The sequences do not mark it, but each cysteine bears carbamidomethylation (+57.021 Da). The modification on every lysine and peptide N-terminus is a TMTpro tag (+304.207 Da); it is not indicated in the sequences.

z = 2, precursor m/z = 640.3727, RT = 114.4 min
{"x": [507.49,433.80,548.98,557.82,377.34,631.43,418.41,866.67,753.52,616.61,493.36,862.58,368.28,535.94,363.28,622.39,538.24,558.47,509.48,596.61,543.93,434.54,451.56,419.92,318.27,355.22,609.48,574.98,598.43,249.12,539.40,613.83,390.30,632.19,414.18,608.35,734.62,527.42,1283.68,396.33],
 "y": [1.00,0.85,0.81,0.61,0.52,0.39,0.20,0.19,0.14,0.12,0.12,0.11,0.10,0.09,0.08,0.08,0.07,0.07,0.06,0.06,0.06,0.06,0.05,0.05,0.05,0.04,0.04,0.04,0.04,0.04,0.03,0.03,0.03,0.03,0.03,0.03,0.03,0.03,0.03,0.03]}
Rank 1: IPTHLFTF (very strong)
Chemical formula: C57[13C]7H95N11[15N]2O14
Error: +0.9 ppm
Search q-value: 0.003
Cleavage: one end was not made by the enzyme
Identified fragments:
368.28	b4-18^2+
377.34	b4^2+
390.30	a1
396.33	y3-18
414.18	y3
418.41	b1
433.80	b5^2+
507.49	b6^2+
509.48	y4-18
527.42	y4
548.98	b7-18^2+
557.82	b7^2+
598.43	b3-18
616.61	b3
631.43	p-18^2+
753.52	b4
862.58	y7
866.67	b5

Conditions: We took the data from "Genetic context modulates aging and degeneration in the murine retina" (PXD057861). Organism: Mus musculus. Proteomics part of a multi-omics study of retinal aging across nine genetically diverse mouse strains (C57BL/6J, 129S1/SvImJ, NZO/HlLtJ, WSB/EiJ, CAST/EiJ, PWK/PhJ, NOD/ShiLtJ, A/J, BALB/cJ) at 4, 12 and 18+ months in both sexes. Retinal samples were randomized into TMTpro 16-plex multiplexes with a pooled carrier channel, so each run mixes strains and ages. Experimental condition: material: retina; mixed conditions: nine mouse strains at 4, 12 and 18 months, both sexes, plus pooled carrier channel. The digestion used trypsin. Spectra from Orbitrap Eclipse, fragmentation method CID. Expect fragment mass errors of up to 0.5 m/z.